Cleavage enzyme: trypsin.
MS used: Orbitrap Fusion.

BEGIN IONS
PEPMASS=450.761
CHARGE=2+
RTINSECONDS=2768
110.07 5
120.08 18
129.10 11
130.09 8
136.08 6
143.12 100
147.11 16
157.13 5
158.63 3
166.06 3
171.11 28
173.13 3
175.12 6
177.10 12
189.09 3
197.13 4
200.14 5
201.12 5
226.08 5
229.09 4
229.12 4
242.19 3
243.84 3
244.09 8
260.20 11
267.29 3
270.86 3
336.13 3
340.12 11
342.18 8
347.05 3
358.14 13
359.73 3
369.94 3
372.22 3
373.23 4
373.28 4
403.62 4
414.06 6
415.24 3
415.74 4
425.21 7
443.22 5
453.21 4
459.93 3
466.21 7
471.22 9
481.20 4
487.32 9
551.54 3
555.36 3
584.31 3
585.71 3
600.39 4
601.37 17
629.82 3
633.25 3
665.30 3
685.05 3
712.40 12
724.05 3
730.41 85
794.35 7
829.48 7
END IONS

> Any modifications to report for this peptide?
No.

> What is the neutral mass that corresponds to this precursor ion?
Neutral mass: 899.507 Da; formula: (m/z − 1.00728) × 2.

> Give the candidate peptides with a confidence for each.
1. AVENNLLK (high)

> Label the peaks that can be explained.
129.10 = y1-H2O, 130.09 = y1-NH3, 143.12 = a2, 147.11 = y1, 171.11 = b2, 201.12 = int. VE-CO, 226.08 = int. EN-H2O, 229.09 = int. NN, 229.12 = int. VE, 242.19 = y2-H2O, 244.09 = int. EN, 260.20 = y2, 340.12 = int. ENN-H2O, 342.18 = int. NNL, 358.14 = int. ENN, 373.28 = y3, 415.24 = y7 2+, 415.74 = y7 2+ isotope, 471.22 = int. ENNL, 487.32 = y4, 601.37 = y5, 712.40 = y6-H2O, 730.41 = y6, 829.48 = y7

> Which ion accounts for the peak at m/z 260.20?
Identity of m/z 260.20: y2 - the last 2 residues (LK), charge 1+.

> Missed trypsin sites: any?
No missed cleavages.